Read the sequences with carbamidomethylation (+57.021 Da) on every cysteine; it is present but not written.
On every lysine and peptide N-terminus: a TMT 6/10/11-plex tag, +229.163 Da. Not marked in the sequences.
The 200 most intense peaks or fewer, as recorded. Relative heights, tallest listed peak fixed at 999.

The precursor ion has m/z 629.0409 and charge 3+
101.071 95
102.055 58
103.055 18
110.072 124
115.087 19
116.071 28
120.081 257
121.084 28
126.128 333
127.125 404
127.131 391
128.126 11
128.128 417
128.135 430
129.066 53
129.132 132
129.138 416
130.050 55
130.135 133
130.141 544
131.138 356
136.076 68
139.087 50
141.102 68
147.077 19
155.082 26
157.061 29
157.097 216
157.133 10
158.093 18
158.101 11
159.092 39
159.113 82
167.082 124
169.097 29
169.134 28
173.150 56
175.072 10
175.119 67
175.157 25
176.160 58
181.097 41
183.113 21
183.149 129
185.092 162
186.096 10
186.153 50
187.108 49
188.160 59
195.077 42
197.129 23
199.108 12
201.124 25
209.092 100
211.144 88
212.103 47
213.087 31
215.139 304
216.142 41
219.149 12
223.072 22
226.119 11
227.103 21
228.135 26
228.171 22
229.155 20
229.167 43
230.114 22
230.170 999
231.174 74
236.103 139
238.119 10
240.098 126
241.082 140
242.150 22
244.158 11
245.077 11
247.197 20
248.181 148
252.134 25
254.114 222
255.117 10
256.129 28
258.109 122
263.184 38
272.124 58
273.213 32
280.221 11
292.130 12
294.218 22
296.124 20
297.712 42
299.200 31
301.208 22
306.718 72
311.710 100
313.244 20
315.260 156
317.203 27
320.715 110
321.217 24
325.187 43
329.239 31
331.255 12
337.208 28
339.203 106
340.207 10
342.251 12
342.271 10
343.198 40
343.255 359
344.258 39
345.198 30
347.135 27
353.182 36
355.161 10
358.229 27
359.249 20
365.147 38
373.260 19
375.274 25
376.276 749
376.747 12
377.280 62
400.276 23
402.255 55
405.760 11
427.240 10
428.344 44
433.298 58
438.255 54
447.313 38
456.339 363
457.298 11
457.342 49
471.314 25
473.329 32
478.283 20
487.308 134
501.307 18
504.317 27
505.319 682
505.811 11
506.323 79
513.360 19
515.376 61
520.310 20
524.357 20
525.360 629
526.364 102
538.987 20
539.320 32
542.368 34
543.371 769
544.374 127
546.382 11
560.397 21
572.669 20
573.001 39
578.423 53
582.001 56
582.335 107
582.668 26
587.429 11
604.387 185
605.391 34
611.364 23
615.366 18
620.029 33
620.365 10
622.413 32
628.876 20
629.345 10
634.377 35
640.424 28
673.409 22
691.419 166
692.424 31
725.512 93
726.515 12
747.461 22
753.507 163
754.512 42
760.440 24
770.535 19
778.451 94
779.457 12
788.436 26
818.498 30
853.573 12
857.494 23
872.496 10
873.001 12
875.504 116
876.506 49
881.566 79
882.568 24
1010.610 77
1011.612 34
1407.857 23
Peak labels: 376.28 y(1); 505.32 y(2); 604.39 y(3); 691.42 y(4); 778.45 y(5); 875.50 y(6); 438.26 y(6)^2; 343.26 b(1); 456.34 b(2); 543.37 b(3); 640.42 b(4); 753.51 b(5); 881.57 b(6); 1010.61 b(7); 359.25 y(1)-17; 487.31 y(2)-18; 244.16 y(2)-18^2; 673.41 y(4)-18; 337.21 y(4)-18^2; 760.44 y(5)-18; 857.49 y(6)-18; 525.36 b(3)-18; 622.41 b(4)-18; 315.26 a(1); 428.34 a(2); 515.38 a(3); 725.51 a(5); 853.57 a(6); 147.08 SS-28 internal; 157.06 SS-18 internal; 157.10 SP-28 internal; 159.11 SV-28 internal; 167.08 SP-18 internal; 169.10 SV-18 internal; 175.07 SS internal; 183.11 LS-18 internal; 183.15 PL-28 internal; 185.09 SP internal; 187.11 SV internal; 199.11 EP-28 internal; 201.12 LS internal; 209.09 EP-18 internal; 211.14 PL internal; 227.10 EP internal; 230.11 QE-28 internal; 240.10 QE-18 internal; 242.15 LQ internal; 254.11 PSS-18 internal; 258.11 QE internal; 272.12 PSS internal; 339.20 PLQ internal; 355.16 QEP internal; 101.07 Q immonium; 102.06 E immonium; 230.17 cleaved tag; 126.13 reporter; 127.13 reporter; 127.13 reporter; 128.13 reporter; 128.13 reporter; 128.14 reporter; 129.13 reporter; 129.14 reporter; 130.14 reporter; 130.14 reporter; 131.14 reporter; 158.10 SP-28 internal iso1; 186.10 SP internal iso1; 231.17 cleaved tag iso1; 255.12 PSS-18 internal iso1; 340.21 PLQ internal iso1; 344.26 b(1) iso1; 377.28 y(1) iso1; 457.34 b(2) iso1; 506.32 y(2) iso1; 526.36 b(3)-18 iso1; 544.37 b(3) iso1; 605.39 y(3) iso1; 692.42 y(4) iso1; 726.52 a(5) iso1; 754.51 b(5) iso1; 779.46 y(5) iso1; 876.51 y(6) iso1; 882.57 b(6) iso1; 1011.61 b(7) iso1
Likeliest peptide: LLSPLQEPSSVEK
Probability: 0.99
Competing matches: none
Modifications: only the fixed ones
Molecular formula: C79[13C]8H147N17[15N]2O26
Calculated mass: 1884.0974 Da
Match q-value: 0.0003
Precursor neutral mass: 1884.101 Da
Order not fixed by the main ion series: none

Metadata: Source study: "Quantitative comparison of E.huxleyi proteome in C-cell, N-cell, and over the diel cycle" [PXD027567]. The analysed material came from Emiliania huxleyi. Digestion was done with trypsin. The instrument in this experiment was Q Exactive HF; ions were fragmented by HCD.